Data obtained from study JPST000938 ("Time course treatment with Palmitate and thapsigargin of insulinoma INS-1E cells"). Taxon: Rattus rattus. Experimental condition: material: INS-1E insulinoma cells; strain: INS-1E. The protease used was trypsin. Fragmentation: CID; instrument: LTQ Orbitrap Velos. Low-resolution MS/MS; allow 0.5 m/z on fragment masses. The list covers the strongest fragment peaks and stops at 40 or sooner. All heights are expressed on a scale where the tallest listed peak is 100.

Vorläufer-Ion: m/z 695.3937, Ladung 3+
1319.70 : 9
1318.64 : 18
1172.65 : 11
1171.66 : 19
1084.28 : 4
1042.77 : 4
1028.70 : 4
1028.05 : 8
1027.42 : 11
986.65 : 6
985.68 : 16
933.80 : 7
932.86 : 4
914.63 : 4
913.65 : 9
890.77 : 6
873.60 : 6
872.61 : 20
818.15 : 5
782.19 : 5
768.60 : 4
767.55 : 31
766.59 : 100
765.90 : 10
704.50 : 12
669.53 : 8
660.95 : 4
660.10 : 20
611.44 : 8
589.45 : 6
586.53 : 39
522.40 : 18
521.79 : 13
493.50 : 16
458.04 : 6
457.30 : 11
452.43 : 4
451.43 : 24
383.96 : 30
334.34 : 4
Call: [+304.2054]-ANVDPALGEFPFAK[+304.2054], probability 99%
PTMs: an iTRAQ 8-plex tag on the N-terminus and an iTRAQ 8-plex tag on K14
Molecular formula: C83[13C]14H150N22[15N]2O26
Calculated mass: 2083.1563 Da
Error: +1.4 ppm
Intensity explained: 75%
Bonds covered: 9 of 13
Protein match: Zinc finger CCHC domain-containing protein 9 (Zcchc9, Q5XII6)
Location: 172-185
Measured neutral mass: 2083.159 Da
Peak labels: y1 +K[+304.2054] at 451.43 | y3 +FA at 669.53 | y4 +P at 766.59 | y4++ at 383.96 | y5 +F at 913.65 | y5++ at 457.30 | b3 +[+304.2054]-ANV at 589.45 | b4 +D at 704.50 | b6 +PA at 872.61 | b7 +L at 985.68 | b7++ at 493.50 | b9 +GE at 1171.66 | b9++ at 586.53 | b10++ +F at 660.10 | b12++ +PF at 782.19 | b8++ or y6++ at 521.79 | y1 isotope at 452.43 | y4 isotope at 767.55 | b6 isotope at 873.60 | y5 isotope at 914.63 | b7 isotope at 986.65 | b9 isotope at 1172.65